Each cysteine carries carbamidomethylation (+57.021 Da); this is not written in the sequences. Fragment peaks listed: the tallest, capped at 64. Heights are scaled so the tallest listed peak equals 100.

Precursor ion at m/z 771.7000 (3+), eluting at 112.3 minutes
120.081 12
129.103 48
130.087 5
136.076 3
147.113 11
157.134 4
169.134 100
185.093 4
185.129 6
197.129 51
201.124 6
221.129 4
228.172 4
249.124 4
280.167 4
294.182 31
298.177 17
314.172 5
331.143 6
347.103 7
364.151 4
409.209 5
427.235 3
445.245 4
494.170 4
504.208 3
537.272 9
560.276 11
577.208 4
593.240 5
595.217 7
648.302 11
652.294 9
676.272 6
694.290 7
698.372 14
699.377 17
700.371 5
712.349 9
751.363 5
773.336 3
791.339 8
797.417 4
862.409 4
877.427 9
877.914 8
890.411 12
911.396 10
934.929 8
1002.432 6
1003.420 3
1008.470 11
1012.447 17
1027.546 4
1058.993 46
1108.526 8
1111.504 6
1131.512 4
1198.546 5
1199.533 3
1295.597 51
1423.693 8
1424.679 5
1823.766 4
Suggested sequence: PVTFDCAVKPSVTCVDQDFK [0.99]
PTMs: only the fixed ones
Calculated mass: 2312.0817 Da
Mass error: -1.5 ppm
Matched intensity: 82%
From protein: TM2 domain-containing protein 3 (TM2D3, Q9BRN9)
Neutral mass: 2312.078 Da
Stretches of unproven order: C6-A7
Explained peaks:
120.081 12 immonium F
129.103 48 y1-H2O
130.087 5 y1-NH3
136.076 3 ?
147.113 11 y1
157.134 4 ?
169.134 100 a2
185.093 4 internal-PS
185.129 6 ?
197.129 51 b2
201.124 6 internal-VT
221.129 4 internal-TF-CO
228.172 4 internal-VK
249.124 4 internal-TF
280.167 4 b3-H2O
294.182 31 y2
298.177 17 b3
314.172 5 ?
331.143 6 internal-CAV
347.103 7 internal-DCA
364.151 4 internal-TFD
409.209 5 y3
427.235 3 b4-H2O
445.245 4 b4
494.170 4 internal-FDCA
504.208 3 ?
537.272 9 y4
560.276 11 b5
577.208 4 ?
593.240 5 ?
595.217 7 ?
648.302 11 y11²⁺
652.294 9 y5
676.272 6 ?
694.290 7 ?
698.372 14 ?
699.377 17 ?
700.371 5 ?
712.349 9 y12²⁺
751.363 5 y6
773.336 3 b7-H2O
791.339 8 b7
797.417 4 ?
862.409 4 ?
877.427 9 y15²⁺
877.914 8 ?
890.411 12 b8
911.396 10 y7
934.929 8 y16²⁺
1002.432 6 ?
1003.420 3 ?
1008.470 11 y17²⁺
1012.447 17 y8
1027.546 4 ?
1058.993 46 y18²⁺
1108.526 8 y19²⁺
1111.504 6 y9
1131.512 4 ?
1198.546 5 y10
1199.533 3 ?
1295.597 51 y11
1423.693 8 y12
1424.679 5 ?
1823.766 4 ?

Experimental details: Sample: Homo sapiens. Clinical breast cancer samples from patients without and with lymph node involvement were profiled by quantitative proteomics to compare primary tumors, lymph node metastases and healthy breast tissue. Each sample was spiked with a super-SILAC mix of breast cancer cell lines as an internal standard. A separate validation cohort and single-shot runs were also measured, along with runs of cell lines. Conditions of this sample: material: cell line. Proteins were digested with trypsin. Fragmentation: HCD.